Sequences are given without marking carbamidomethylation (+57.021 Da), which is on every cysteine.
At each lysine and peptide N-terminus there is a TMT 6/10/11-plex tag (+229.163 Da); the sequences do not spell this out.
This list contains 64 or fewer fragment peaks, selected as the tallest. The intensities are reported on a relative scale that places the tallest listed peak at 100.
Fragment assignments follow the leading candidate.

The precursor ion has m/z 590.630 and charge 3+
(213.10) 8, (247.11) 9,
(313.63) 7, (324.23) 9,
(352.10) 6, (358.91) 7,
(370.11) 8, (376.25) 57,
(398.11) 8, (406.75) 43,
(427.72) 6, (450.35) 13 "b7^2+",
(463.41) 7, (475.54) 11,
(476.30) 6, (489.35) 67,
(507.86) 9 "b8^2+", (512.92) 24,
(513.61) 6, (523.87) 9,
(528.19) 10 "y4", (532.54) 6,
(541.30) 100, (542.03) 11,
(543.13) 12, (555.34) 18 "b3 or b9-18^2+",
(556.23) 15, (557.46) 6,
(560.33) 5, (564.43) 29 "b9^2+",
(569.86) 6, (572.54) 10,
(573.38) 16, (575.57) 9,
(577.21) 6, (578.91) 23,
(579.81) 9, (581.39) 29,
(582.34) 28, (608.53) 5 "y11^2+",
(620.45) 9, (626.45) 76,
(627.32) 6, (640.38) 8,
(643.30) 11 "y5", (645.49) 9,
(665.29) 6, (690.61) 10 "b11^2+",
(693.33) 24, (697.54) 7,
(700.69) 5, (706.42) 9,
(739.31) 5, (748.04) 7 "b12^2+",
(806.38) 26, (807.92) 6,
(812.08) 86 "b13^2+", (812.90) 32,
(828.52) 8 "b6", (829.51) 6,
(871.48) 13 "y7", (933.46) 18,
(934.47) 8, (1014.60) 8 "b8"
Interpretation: IVITGDADIDHDQE
Confidence in the match: 99%
Other possibilities: none
Cleavages seen: 9 of 13
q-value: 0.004
Protein's organism: Homo sapiens

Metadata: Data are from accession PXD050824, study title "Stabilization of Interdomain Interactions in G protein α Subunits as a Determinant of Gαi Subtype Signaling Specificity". The sample comes from Homo sapiens. enzyme=trypsin. MS/MS on Orbitrap Fusion, fragmentation by CID. Fragment tolerance: 0.5 m/z.